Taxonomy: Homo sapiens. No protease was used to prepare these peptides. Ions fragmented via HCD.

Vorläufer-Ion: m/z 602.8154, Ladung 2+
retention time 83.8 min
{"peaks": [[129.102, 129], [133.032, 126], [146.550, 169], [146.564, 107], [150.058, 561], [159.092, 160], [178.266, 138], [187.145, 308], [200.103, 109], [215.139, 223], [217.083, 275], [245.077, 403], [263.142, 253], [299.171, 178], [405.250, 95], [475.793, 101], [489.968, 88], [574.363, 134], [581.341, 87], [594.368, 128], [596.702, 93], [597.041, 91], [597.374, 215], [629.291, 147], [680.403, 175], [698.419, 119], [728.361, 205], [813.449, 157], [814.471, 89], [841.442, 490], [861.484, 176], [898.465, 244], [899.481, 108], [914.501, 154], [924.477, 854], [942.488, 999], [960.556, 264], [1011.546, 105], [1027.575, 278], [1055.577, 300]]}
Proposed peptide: DEVERVITIM (confident)
Chemical formula: C51H89N13O18S; Calculated monoisotopic mass: 1203.6169 Da; Precursor error: -0.6 ppm; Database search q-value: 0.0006; Taxon: Homo sapiens; Observed mass: 1203.616 Da
Peak annotations: y1+ = 150.058 | internal IT-CO = 187.145 | internal IT = 215.139 | a2+ = 217.083 | b2+ = 245.077 | y2+ = 263.142 | b5+ = 629.291 | b6+ = 728.361 | a7+ = 813.449 | b7+ = 841.442 | y7+ = 861.484 | a8+ = 914.501 | b8-H2O+ = 924.477 | b8+ = 942.488 | y8+ = 960.556 | a9+ = 1027.575 | b9+ = 1055.577